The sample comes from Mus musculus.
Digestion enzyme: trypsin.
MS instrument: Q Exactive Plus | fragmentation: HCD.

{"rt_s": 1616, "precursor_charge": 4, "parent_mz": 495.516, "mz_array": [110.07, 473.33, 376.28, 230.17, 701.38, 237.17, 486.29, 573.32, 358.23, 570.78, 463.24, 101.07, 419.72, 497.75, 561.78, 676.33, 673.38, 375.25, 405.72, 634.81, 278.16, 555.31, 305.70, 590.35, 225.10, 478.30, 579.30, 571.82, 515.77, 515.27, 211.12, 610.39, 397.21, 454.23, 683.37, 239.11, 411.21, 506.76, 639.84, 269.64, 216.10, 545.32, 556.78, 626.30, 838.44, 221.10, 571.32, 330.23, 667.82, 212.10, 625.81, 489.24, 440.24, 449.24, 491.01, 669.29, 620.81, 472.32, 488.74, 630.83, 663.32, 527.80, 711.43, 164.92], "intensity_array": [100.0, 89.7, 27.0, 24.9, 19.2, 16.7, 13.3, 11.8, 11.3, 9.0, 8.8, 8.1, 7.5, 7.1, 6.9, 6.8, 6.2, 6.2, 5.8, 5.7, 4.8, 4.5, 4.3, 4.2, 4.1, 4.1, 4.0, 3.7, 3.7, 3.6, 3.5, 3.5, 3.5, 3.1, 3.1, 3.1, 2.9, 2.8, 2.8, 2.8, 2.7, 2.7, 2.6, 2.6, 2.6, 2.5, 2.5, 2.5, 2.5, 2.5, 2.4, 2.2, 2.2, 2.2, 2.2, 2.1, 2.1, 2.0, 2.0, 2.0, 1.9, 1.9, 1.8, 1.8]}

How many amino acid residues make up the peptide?
The peptide is 13 residues long.

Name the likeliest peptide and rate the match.
[+229.1629]-QQSQHSSQQTHPK[+229.1629]
How sure: confident, 99%

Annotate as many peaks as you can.
Imm-Q 101.07
Imm-H 110.07
internal-TH-CO 211.12
internal-QS 216.10
internal-TH-H2O 221.10
internal-HS 225.10
cleaved tag 230.17
y2++ 237.17
internal-TH 239.11
y3++ 305.70
a1+ 330.23
b1+ 358.23
y1+ 376.28
b5-NH3++ 411.21
b5++ 419.72
b6-H2O++ 454.23
b6++ 463.24
y2+ 473.33
b2+ 486.29
precursor-H2O++++ 491.01
b7-H2O++ 497.75
y7++ 527.80
a3+ 545.32
b3-H2O+ 555.31
b8-H2O++ 561.78
b8++ 570.78
y8++ 571.32
b3+ 573.32
y3+ 610.39
b9-H2O++ 625.81
b9-NH3++ 626.30
y9-H2O++ 630.83
b9++ 634.81
y9++ 639.84
a4+ 673.38
b10-H2O++ 676.33
b4-H2O+ 683.37
b4+ 701.38
y4+ 711.43
b5+ 838.44

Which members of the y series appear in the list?
y1, y2, y3, y4, y7, y8 and y9.